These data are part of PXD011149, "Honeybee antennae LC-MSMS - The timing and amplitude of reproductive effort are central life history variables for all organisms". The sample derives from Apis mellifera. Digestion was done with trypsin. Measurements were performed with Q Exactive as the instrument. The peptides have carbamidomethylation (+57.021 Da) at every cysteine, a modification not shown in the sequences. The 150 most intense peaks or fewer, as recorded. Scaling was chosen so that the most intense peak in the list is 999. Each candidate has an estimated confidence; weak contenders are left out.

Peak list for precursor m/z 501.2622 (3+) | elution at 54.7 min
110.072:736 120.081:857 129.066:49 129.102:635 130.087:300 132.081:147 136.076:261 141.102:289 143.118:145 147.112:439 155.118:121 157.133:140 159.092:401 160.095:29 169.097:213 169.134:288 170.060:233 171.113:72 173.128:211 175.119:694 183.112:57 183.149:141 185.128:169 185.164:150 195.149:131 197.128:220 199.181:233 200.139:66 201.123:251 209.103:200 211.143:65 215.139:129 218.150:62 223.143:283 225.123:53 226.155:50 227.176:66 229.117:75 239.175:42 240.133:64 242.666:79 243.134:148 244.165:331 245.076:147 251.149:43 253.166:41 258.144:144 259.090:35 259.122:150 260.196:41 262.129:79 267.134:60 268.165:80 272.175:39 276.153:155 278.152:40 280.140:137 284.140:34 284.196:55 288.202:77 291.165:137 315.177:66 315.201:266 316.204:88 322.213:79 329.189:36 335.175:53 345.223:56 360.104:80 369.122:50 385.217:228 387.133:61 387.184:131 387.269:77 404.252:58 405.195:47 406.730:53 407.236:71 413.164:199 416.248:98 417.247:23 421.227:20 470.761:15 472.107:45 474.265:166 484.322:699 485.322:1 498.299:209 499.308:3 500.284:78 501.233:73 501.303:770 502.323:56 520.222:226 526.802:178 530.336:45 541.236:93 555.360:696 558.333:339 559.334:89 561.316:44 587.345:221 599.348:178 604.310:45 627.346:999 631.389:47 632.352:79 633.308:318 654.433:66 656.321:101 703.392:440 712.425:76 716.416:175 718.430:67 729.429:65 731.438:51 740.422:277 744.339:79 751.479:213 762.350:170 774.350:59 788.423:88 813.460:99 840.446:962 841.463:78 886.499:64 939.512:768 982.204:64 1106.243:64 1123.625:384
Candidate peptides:
- IRDLELELDEEK (0.99)
Modifications: none; Error: -1.6 ppm; Share of listed intensity explained: 21%; Cleavages seen: 9 of 11; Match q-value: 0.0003; From protein: Paramyosin, short form-like (LOC113218867, A0A7M7MKN0); Order taken from the database: I1-D3
Fragment ions: 129.102 = y1-H2O | 130.087 = y1-NH3 | 147.112 = y1 | 253.166 = b2-NH3 | 258.144 = y2-H2O | 259.122 = y2-NH3 | 276.153 = y2 | 385.217 = b3 | 387.184 = y3-H2O | 405.195 = y3 | 498.299 = b4 | 520.222 = y4 | 599.348 = a5 | 627.346 = b5 | 633.308 = y5 | 740.422 = b6 | 744.339 = y6-H2O | 762.350 = y6